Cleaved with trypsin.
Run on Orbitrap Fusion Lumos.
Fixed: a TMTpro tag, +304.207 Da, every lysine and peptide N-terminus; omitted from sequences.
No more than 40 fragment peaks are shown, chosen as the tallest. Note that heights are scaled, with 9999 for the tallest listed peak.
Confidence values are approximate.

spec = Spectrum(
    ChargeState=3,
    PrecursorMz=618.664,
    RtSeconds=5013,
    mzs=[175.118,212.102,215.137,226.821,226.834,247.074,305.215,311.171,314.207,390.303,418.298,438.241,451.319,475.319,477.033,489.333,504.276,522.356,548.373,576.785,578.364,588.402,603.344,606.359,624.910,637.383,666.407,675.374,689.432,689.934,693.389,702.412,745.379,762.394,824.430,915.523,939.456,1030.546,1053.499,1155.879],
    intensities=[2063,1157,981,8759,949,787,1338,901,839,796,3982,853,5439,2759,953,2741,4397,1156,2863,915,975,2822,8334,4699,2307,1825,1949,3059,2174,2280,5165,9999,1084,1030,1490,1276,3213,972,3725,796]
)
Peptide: LGMSMDNVVVTLDR, 99%
Mods: only the fixed ones
Calculated monoisotopic mass: 1852.9711 Da
Explained intensity: 59%
Stretches of unproven order: T11-D13
Annotation:
* 175.118 = y_1
* 215.137 = int TL
* 247.074 = int MD
* 305.215 = cleaved tag
* 314.207 = int VTL
* 390.303 = a_1
* 418.298 = b_1
* 475.319 = b_2
* 504.276 = y_4
* 578.364 = a_3
* 603.344 = y_5
* 606.359 = b_3
* 675.374 = b_4-H2O
* 693.389 = b_4
* 702.412 = y_6
* 824.430 = b_5
* 915.523 = y_8
* 939.456 = b_6
* 1030.546 = y_9
* 1053.499 = b_7